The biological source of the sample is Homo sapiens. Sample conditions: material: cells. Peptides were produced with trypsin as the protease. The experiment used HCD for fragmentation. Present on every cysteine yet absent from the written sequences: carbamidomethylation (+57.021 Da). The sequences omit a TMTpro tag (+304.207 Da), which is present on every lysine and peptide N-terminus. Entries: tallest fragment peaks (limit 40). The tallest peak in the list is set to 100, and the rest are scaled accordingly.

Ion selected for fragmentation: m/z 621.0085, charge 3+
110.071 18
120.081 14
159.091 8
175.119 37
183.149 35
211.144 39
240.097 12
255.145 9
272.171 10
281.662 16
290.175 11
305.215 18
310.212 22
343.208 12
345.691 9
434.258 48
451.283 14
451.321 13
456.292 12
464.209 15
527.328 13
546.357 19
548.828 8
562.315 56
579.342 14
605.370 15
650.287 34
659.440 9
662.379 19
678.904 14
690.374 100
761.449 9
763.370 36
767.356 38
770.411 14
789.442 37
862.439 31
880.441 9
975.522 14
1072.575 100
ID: EQQVPLVLWSSDR
Confidence: 0.99
Alternative assignments: -
Mods: only the fixed ones | Elemental formula: C77[13C]7H134N20[15N]2O25 | Calculated mass: 1860.0066 Da | Explained intensity: 68% | Protein's organism: Homo sapiens | Measured neutral mass: 1860.004 Da | Peptide ends: one end was not made by the enzyme | Order taken from the database: S10-D12
Peaks accounted for: y1 = 175.119 | y4 = 464.209 | y5 = 650.287 | y6 = 763.370 | y7 = 862.439 | y8 = 975.522 | y9 = 1072.575 | b1 = 434.258 | b2 = 562.315 | b3 = 690.374 | b4 = 789.442 | a3 = 662.379 | a4 = 761.449 | internal PL-CO = 183.149 | internal PL = 211.144 | internal VPL = 310.212 | immonium W = 159.091 | tag ion = 305.215